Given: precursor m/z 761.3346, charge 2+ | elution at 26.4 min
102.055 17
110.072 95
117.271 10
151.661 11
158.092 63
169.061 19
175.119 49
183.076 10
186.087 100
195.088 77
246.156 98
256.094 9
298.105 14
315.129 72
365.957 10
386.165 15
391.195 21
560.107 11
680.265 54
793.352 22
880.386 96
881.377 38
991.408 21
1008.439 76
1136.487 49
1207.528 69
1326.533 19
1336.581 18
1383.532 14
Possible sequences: {"NAEAQQSLC[Carbamidomethyl]ESER": 0.99}
Mods: carbamidomethylation on C9
Mass error: +1.4 ppm
Source protein: Synaptic plasticity regulator PANTS (C22orf39, Q6P5X5)
Residues: 60-72
Taxon: Homo sapiens
Stretches of unproven order: N1-A2, C9-E10, S11-E12
Ion assignments:
| m/z | ion |
|---|---|
| 186.087 | b2 |
| 880.386 | y7 |
| 1008.439 | y8 |
| 315.129 | b3 |
| 1207.528 | y10 |
| 158.092 | a2 |
| 680.265 | y5 |
| 1136.487 | y9 |
| 175.119 | y1 |
| 793.352 | y6 |
| 991.408 | y8-NH3 |
| 391.195 | y3 |
| 169.061 | b2-NH3 |
| 1336.581 | y11 |
| 102.055 | immonium E |
| 386.165 | b4 |
| 298.105 | b3-NH3 |

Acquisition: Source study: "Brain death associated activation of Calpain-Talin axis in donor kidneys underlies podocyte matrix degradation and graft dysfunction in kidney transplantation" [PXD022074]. Species of origin: Homo sapiens. Experimental condition: run type: fraction series; material: kidney cortex biopsy, pooled; fraction: gel slice 23. Digested with trypsin. MS used: Q Exactive HF.